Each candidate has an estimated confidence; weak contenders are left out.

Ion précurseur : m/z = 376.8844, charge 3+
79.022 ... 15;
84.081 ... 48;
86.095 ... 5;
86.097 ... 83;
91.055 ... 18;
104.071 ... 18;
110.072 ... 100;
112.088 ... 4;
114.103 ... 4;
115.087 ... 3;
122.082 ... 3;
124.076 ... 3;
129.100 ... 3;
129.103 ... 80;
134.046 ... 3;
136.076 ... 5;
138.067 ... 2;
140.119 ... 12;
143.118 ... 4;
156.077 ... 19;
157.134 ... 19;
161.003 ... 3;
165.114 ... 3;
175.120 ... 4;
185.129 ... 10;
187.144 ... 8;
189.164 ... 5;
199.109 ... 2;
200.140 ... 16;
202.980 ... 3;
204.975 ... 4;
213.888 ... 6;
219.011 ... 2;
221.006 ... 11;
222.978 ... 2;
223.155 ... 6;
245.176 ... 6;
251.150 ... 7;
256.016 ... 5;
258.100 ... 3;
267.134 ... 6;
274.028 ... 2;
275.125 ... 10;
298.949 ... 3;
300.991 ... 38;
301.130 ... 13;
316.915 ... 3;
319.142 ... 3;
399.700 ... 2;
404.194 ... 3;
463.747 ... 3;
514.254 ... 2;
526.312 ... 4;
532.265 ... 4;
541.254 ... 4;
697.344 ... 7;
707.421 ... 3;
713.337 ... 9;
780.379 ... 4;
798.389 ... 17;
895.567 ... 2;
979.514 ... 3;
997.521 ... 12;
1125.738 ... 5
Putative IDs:
- HLKSHLRTH (confidence 70%)
Peak annotations: 84.081 imm. K-NH3 | 86.097 imm. L/I | 110.072 imm. H | 112.088 imm. R-NH3 | 138.067 y1-H2O | 156.077 y1 | 223.155 a2 | 251.150 b2 | 526.312 y4

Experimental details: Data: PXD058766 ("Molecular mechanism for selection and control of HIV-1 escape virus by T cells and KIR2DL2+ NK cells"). Species in the dataset: Homo sapiens and Human immunodeficiency virus 1. The peptides were analyzed without enzymatic digestion. Instrument used: Q Exactive HF.